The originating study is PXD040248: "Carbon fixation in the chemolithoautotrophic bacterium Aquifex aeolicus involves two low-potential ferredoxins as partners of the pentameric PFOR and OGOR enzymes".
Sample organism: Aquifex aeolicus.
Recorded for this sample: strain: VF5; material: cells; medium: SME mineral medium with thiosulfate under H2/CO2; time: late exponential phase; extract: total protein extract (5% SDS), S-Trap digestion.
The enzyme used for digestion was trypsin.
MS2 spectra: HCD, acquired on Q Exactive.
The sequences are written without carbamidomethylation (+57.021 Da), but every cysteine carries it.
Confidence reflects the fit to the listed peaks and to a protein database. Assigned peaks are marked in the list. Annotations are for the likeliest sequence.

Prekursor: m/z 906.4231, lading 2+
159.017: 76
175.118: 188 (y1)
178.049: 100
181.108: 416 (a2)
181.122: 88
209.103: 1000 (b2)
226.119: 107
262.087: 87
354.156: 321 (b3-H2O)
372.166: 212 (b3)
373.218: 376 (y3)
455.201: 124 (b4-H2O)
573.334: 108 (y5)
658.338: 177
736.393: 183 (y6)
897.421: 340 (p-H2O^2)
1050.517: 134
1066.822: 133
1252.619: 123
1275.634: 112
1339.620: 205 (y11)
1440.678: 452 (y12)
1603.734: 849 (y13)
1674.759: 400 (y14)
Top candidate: HAYTSCNIEYSIPTR [0.99]
Modifications: only the fixed ones
Calculated mass: 1810.8308 Da
Precursor mass error: +0.4 ppm
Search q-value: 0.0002
Source protein: Ferredoxin oxidoreductase beta subunit (forB2, O67230)
Peptide ends: one end was not made by the enzyme
Residues the ladder does not order: S5-E9, S11-I12, P13-T14